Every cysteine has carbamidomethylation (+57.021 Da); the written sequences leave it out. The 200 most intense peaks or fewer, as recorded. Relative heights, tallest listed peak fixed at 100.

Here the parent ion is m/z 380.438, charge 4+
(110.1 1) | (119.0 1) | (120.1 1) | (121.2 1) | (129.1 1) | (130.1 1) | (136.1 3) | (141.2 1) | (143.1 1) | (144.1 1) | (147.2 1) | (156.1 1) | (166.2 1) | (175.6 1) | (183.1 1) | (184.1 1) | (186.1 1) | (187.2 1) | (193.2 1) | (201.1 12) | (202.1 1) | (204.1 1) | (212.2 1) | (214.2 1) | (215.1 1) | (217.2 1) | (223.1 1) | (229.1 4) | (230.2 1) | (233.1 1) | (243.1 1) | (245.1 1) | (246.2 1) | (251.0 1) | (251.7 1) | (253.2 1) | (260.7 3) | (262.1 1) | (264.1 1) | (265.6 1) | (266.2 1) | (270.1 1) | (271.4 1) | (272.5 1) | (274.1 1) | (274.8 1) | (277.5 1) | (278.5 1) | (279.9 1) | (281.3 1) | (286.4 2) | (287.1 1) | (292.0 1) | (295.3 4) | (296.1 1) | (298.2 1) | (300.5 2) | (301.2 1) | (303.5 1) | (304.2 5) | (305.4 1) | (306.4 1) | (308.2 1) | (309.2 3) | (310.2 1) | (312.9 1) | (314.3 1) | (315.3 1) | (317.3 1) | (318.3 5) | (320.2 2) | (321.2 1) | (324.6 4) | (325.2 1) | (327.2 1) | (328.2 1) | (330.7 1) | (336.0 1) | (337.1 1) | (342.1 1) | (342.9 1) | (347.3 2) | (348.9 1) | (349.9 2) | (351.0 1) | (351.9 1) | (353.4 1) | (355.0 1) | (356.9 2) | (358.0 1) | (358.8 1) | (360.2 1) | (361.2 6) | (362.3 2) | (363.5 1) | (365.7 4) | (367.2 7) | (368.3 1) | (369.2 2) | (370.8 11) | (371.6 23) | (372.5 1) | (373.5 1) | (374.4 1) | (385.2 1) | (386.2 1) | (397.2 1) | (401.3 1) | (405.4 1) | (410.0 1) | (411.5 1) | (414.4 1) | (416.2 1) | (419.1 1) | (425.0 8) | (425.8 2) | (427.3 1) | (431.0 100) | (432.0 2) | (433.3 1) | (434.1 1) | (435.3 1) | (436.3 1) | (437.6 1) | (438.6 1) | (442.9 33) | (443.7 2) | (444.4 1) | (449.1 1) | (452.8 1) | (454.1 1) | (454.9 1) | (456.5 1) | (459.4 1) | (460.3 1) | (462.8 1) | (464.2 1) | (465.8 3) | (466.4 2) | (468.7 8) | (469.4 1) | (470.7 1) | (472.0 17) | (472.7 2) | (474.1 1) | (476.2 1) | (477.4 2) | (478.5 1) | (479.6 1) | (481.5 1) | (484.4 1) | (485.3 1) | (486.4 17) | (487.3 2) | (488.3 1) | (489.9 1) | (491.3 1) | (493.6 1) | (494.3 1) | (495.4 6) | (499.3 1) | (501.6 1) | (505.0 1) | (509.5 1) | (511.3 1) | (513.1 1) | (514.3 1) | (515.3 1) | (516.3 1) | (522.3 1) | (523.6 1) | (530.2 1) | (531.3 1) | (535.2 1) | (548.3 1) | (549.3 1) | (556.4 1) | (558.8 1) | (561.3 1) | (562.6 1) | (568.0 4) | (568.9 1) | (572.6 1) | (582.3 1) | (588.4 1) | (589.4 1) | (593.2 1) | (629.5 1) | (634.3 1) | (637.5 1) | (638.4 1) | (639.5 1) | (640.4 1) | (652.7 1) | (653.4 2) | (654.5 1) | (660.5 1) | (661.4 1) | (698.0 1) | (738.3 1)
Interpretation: DLRYSGEHEWVK (firm, 99%)
Formula: C68H99N19O21
Intensity explained: 46%
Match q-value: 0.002
From protein: Glycine cleavage system H protein (gcvH, O32174)
Ion assignments:
ion	m/z
immonium Y	136.1
a2	201.1
b2	229.1
b5++	318.3
b3-H2O	367.2
b3-H2O iso1	368.3
y10+++	431.0
y7++	442.9
y8++	486.4
y9++	568.0

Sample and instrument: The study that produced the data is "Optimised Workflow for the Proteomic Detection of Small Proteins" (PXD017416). This one is from Bacillus subtilis subsp. subtilis str. 168. Sample details: strain: 168 trp+; material: cells (intracellular proteins); extract: Lys-C digest; method: LTQ Orbitrap Elite, CID. The data were collected using CID fragmentation. Expect fragment mass errors of up to 0.5 m/z.